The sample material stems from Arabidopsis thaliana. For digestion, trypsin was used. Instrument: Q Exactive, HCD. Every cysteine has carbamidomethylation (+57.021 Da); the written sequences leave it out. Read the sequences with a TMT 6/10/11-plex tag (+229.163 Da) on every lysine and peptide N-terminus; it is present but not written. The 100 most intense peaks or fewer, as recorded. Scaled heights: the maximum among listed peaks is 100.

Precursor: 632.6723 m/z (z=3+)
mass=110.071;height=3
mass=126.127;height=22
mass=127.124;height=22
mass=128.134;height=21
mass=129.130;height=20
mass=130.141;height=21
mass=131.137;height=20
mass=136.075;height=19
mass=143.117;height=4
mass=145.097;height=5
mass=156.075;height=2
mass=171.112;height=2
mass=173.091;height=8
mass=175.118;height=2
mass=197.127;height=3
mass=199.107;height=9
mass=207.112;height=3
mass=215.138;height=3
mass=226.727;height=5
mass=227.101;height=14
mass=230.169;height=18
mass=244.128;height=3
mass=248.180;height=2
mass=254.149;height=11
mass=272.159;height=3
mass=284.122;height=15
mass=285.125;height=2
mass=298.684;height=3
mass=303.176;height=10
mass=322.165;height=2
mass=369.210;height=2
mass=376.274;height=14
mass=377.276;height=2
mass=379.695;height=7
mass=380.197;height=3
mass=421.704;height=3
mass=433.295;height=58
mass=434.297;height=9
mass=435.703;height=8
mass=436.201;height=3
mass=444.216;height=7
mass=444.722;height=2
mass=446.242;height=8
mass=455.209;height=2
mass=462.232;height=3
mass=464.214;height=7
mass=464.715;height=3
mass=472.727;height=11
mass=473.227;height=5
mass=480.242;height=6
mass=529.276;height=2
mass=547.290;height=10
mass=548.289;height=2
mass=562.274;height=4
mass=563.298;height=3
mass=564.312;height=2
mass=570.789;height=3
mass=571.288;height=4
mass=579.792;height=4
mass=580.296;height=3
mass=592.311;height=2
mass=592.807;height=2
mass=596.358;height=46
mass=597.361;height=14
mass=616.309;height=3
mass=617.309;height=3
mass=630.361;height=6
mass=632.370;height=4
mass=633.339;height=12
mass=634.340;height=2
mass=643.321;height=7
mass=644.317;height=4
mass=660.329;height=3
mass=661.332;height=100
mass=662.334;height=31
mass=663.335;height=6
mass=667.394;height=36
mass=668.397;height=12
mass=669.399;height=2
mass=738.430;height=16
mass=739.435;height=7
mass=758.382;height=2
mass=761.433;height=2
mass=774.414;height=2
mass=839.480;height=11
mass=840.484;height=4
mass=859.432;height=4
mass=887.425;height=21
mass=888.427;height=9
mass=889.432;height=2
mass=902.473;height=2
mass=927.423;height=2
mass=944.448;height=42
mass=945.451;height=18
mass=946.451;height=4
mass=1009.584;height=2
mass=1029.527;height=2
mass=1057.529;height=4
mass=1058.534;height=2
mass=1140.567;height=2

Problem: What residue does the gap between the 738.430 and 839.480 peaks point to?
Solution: gap=101.050; residue=threonine (T); residue mass=101.048

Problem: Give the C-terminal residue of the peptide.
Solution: K (lysine).

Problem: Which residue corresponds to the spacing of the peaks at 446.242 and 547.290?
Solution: Gap 101.048: threonine (T), residue mass 101.048.

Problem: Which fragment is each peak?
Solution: 376.27 = y1 +K, 433.30 = y2 +G, 596.36 = y3 +Y, 298.68 = y3^2, 667.39 = y4 +A, 738.43 = y5 +A, 839.48 = y6 +T, 1009.58 = y8 +GL, 446.24 = b2 +TD, 547.29 = b3 +T, 661.33 = b4 +N, 758.38 = b5 +P, 887.43 = b6 +E, 944.45 = b7 +G, 1057.53 = b8 +L, 529.28 = b3-18, 643.32 = b4-18, 927.42 = b7-17, 1140.57 = b9-18, 633.34 = a4, 859.43 = a6, 1029.53 = a8, 143.12 = int. GL-28, 145.10 = int. TA-28, 171.11 = int. GL, 173.09 = int. TA, 197.13 = int. LT-18, 199.11 = int. PE-28, 215.14 = int. LT, 227.10 = int. PE, 244.13 = int. TAA, 254.15 = int. GLT-18, 272.16 = int. GLT, 284.12 = int. PEG, 136.08 = immonium Y, 230.17 = cleaved tag, 126.13 = reporter ion, 127.12 = reporter ion, 128.13 = reporter ion, 129.13 = reporter ion, 130.14 = reporter ion, 131.14 = reporter ion, 285.13 = int. PEG isotope, 377.28 = y1 isotope, 434.30 = y2 isotope, 548.29 = b3 isotope, 597.36 = y3 isotope, 634.34 = a4 isotope, 644.32 = b4-18 isotope, 662.33 = b4 isotope, 663.34 = b4 2nd isotope, 668.40 = y4 isotope, 669.40 = y4 2nd isotope, 739.44 = y5 isotope, 840.48 = y6 isotope, 888.43 = b6 isotope, 889.43 = b6 2nd isotope, 945.45 = b7 isotope, 946.45 = b7 2nd isotope, 1058.53 = b8 isotope

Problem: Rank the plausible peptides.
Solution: TDTNPEGLTAAYGK [0.99]

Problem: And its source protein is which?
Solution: Uncharacterized protein (C24_LOCUS1658, A0A5S9UQ30), residues 159 to 172; number of other genes with the same peptide: 3.

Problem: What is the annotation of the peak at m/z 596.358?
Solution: m/z 596.358 represents y3, namely the last 3 residues (YGK), charge 1+.

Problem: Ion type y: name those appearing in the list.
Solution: y1, y2, y3, y4, y5, y6 and y8.

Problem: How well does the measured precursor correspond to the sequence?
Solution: The calculated m/z equals 632.6753; accordingly, the error equals -4.8 ppm.